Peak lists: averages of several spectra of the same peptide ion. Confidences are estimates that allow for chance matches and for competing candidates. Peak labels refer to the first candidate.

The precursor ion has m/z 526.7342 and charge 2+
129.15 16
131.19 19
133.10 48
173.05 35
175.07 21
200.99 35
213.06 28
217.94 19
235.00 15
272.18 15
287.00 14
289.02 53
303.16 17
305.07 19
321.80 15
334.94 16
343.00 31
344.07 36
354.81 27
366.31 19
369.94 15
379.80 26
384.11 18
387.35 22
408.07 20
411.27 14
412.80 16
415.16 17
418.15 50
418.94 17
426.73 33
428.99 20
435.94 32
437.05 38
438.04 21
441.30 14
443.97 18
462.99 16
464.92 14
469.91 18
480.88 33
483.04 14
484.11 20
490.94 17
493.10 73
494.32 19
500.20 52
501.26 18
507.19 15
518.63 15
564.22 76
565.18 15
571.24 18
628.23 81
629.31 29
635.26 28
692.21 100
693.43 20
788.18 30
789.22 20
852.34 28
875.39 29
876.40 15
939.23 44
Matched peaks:
- 173.05: a2
- 175.07: y1
- 200.99: b2
- 289.02: y2
- 343.00: b3-H2O
- 418.15: b4
- 426.73: y8^2+
- 435.94: y3
- 493.10: y4
- 564.22: y5
- 565.18: y5 13C
- 635.26: y6
- 692.21: y7
- 852.34: y8
- 939.23: y9
Ranking:
1) LSC[Carbamidomethyl]GAAGM[Oxidation]NR (prob. 99%)
PTMs: carbamidomethylation on C3 and oxidation on M8 | Molecular formula: C39H69N15O15S2 | Calculated monoisotopic mass: 1051.4539 Da | Backbone bonds with an ion: 9 of 9 | Order taken from the database: none

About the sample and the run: The sample comes from Zea mays. For these spectra the fragmentation method was HCD. Expect fragment mass errors of up to 0.5 m/z.